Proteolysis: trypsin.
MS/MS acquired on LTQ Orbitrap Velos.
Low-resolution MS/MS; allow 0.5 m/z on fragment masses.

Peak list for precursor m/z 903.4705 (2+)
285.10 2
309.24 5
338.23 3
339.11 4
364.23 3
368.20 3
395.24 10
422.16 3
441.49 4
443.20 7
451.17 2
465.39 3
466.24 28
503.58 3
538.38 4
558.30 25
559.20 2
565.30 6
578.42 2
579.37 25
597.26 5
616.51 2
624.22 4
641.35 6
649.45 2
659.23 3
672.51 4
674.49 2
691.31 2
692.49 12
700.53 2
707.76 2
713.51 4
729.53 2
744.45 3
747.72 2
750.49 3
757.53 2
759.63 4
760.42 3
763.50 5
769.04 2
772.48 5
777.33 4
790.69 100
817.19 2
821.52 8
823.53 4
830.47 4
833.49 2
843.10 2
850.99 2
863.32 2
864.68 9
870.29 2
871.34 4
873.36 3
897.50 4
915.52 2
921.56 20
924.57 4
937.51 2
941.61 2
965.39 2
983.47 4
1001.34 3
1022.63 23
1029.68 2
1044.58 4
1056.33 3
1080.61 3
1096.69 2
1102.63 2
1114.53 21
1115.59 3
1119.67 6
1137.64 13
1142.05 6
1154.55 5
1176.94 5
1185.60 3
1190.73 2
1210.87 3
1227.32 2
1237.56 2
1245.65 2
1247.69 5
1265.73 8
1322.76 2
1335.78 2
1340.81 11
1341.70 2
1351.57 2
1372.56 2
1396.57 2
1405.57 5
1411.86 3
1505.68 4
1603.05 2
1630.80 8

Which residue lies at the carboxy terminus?
Arginine, R.

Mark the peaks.
y2 +YR at 338.23 | y3 +G at 395.24 | y4 +A at 466.24 | y5 +I at 579.37 | y6 +I at 692.49 | y7 +A at 763.50 | y8 +T at 864.68 | y9 +G at 921.56 | y10 +T at 1022.63 | y11 +D at 1137.64 | y12 +Q at 1265.73 | y13(2+) +C(cam) at 713.51 | y15(2+) +PG at 790.69 | b11 at 1114.53 | b13 +II at 1340.81 | b14 +A at 1411.86 | y6-H2O at 674.49 | y11-H2O at 1119.67 | y12-H2O at 1247.69 | b13-H2O at 1322.76 | a6 at 641.35 | b11 isotope at 1115.59 | b13 isotope at 1341.70

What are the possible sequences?
1. LLPGC(cam)QDTGTAIIAGYR | 0.99

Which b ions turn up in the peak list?
b11, b13 and b14.